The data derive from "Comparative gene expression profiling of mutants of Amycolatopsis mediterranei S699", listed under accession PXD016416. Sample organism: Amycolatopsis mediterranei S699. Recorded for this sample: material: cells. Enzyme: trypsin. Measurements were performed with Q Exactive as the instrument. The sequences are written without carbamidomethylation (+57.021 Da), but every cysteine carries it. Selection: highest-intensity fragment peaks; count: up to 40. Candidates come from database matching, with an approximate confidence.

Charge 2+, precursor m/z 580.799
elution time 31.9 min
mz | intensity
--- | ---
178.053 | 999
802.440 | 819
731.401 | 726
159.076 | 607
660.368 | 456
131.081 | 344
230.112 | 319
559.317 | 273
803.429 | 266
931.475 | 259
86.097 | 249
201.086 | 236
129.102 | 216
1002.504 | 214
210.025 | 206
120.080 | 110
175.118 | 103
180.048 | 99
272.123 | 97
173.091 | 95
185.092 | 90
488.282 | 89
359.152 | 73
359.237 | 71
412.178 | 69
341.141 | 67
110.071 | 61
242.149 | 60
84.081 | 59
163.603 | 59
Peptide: SAAEAATAELAR
Assignment confidence: 0.99
Chemical formula: C47H81N15O19 | Matched intensity: 70% | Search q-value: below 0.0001 | Taxon: Amycolatopsis mediterranei | Order not fixed by the main ion series: S1-A2, L10-A11
Assigned peaks:
- imm. L/I, 86.10
- a2, 131.08
- b2, 159.08
- internal AT, 173.09
- y1, 175.12
- internal AE, 201.09
- b3, 230.11
- internal AAE, 272.12
- b4-H2O, 341.14
- b4, 359.15
- y3, 359.24
- b5-H2O, 412.18
- y4, 488.28
- y5, 559.32
- y6, 660.37
- y7, 731.40
- y8, 802.44
- y9, 931.48
- y10, 1002.50